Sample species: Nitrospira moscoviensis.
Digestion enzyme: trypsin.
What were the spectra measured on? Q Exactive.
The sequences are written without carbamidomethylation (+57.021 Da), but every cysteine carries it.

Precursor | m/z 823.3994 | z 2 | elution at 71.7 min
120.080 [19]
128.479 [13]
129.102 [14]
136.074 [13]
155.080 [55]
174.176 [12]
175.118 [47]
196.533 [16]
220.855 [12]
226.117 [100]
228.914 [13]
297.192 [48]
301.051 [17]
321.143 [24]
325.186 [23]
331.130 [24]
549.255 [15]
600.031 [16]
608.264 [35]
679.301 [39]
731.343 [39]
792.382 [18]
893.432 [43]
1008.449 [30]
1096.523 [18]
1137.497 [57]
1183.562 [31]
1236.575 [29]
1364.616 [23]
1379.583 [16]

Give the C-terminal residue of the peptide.
R, arginine.

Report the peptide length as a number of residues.
A total of 16 residues.

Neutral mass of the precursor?
Mass (neutral) 1644.784 Da, computed as (m/z − 1.00728) × 2.

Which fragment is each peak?
y1 +R = 175.118, y5 = 608.264, y6 +A = 679.301, y7 +L = 792.382, y8 +T = 893.432, y9 +D = 1008.449, y10 +E = 1137.497, y11 +V = 1236.575, y13 +GA = 1364.616, y14(2+) +P = 731.343, PG internal = 155.080, APG internal = 226.117, PGAV internal = 325.186

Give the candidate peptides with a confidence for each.
1) IAPGAVEDTLAACMAR [0.99]

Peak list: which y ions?
y1, y5, y6, y7, y8, y9, y10, y11, y13 and y14.

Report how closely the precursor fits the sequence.
m/z (calc) = 823.4055; error = -7.4 ppm.

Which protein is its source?
Lipoprotein (NITMOv2_4012, A0A0K2GHH9), residues 48 to 63.